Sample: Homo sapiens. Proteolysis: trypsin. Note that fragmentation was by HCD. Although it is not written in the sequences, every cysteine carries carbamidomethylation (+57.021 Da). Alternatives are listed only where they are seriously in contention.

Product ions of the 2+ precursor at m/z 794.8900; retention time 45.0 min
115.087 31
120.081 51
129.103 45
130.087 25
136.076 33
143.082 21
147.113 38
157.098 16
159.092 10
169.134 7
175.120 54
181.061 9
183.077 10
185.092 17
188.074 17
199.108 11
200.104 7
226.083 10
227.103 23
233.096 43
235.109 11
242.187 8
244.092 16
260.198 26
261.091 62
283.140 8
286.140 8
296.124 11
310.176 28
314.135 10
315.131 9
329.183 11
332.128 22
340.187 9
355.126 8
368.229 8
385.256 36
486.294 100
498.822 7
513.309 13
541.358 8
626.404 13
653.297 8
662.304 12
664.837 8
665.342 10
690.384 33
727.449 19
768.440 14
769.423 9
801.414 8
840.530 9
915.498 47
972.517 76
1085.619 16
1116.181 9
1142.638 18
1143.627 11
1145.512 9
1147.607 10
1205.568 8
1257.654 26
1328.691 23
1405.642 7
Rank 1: MEAN[Deamidated]GLGPQGFPELK (99%)
Modified residues: deamidation on N4
Chemical formula: C70H109N17O23S
Calculated mass: 1587.7603 Da
Protein: Uroporphyrinogen decarboxylase (UROD, P06132)
Species: Homo sapiens
Measured neutral mass: 1587.765 Da
Stretches of unproven order: M1-E2, N4-L6, P8-Q9, G10-F11, P12-E13
Annotation:
147.113	y1
260.198	y2
486.294	y4
690.384	y6
915.498	y8
972.517	y9
1257.654	y12
1328.691	y13
261.091	b2
332.128	b3
129.103	y1-H2O
130.087	y1-NH3
242.187	y2-H2O
801.414	y7-NH3
233.096	a2
199.108	PE-CO internal
227.103	PE internal
244.092	AN[Deamidated]G internal
283.140	GPQ internal
286.140	N[Deamidated]GL internal
340.187	PEL internal
120.081	imm F